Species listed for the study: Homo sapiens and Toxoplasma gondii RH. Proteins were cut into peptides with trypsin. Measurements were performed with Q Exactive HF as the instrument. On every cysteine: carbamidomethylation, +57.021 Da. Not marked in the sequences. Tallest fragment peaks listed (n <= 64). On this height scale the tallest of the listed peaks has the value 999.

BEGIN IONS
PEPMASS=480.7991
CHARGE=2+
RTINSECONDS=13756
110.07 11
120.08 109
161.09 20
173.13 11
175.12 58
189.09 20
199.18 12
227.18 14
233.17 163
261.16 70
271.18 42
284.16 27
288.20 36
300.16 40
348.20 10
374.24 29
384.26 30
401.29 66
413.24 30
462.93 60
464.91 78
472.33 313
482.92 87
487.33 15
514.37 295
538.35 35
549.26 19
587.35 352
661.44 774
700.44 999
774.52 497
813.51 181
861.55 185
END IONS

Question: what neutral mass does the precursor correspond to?
(m/z − 1.00728) × 2 = 959.584 Da.

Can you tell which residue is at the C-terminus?
Arginine, symbol R.

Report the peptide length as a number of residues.
Residue count: 8.

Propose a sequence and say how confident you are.
FLLDALIR
ID confidence: 0.99

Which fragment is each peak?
{"120.08": "F immonium", "175.12": "y1", "199.18": "int LL-CO", "227.18": "int LL", "233.17": "a2", "261.16": "b2", "271.18": "y2-NH3", "288.20": "y2", "300.16": "int LDA", "374.24": "b3", "384.26": "y3-NH3", "401.29": "y3", "413.24": "int LLDA", "472.33": "y4", "587.35": "y5", "700.44": "y6", "813.51": "y7"}

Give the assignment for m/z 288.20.
Ion y2 is the peak at m/z 288.20: the last 2 residues (IR), charge 1+.

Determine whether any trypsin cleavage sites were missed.
None.

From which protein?
ubiquitinyl hydrolase 1 (BN1205_067960, V4YWX4, Toxoplasma gondii), residues 263 to 270.